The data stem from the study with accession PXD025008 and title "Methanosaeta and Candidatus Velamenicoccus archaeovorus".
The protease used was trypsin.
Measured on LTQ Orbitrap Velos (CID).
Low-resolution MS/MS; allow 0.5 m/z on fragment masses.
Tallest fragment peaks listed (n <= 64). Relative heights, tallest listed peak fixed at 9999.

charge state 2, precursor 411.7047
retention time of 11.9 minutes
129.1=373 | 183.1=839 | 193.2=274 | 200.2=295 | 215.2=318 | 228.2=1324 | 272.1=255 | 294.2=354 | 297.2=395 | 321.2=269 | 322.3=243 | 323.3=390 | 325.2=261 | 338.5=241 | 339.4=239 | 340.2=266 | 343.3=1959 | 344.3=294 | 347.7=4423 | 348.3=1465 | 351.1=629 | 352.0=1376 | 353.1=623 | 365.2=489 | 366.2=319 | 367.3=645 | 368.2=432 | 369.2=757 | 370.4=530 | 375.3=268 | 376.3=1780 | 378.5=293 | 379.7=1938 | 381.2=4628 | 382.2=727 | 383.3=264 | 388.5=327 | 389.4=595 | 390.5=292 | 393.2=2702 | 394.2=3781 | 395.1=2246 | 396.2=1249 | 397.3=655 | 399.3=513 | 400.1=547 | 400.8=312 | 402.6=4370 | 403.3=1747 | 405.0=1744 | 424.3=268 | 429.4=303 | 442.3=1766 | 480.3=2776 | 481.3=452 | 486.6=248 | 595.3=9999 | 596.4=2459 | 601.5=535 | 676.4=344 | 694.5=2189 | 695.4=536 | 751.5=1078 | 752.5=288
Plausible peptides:
1. AGVDVSM[Oxidation]K	99%
Modifications: oxidation on M7 | Molecular formula: C33H59N9O13S | Monoisotopic mass: 821.3953 Da | Explained intensity: 56% | Measured neutral mass: 821.395 Da
Interpreted peaks:
129.1=373 <?> | 183.1=839 <?> | 193.2=274 <?> | 200.2=295 <a3> | 215.2=318 <?> | 228.2=1324 <b3> | 272.1=255 <?> | 294.2=354 <y2> | 297.2=395 <?> | 321.2=269 <?> | 322.3=243 <?> | 323.3=390 <?> | 325.2=261 <b4-H2O> | 338.5=241 <?> | 339.4=239 <?> | 340.2=266 <?> | 343.3=1959 <b4> | 344.3=294 <?> | 347.7=4423 <y6^2> | 348.3=1465 <?> | 351.1=629 <?> | 352.0=1376 <?> | 353.1=623 <?> | 365.2=489 <?> | 366.2=319 <?> | 367.3=645 <?> | 368.2=432 <?> | 369.2=757 <?> | 370.4=530 <?> | 375.3=268 <?> | 376.3=1780 <y7^2> | 378.5=293 <?> | 379.7=1938 <?> | 381.2=4628 <y3> | 382.2=727 <y3 M+1> | 383.3=264 <?> | 388.5=327 <?> | 389.4=595 <?> | 390.5=292 <?> | 393.2=2702 <?> | 394.2=3781 <?> | 395.1=2246 <?> | 396.2=1249 <?> | 397.3=655 <?> | 399.3=513 <?> | 400.1=547 <?> | 400.8=312 <?> | 402.6=4370 <precursor-H2O^2> | 403.3=1747 <?> | 405.0=1744 <?> | 424.3=268 <b5-H2O> | 429.4=303 <?> | 442.3=1766 <b5> | 480.3=2776 <y4> | 481.3=452 <y4 M+1> | 486.6=248 <?> | 595.3=9999 <y5> | 596.4=2459 <y5 M+1> | 601.5=535 <?> | 676.4=344 <?> | 694.5=2189 <y6> | 695.4=536 <y6 M+1> | 751.5=1078 <y7> | 752.5=288 <y7 M+1>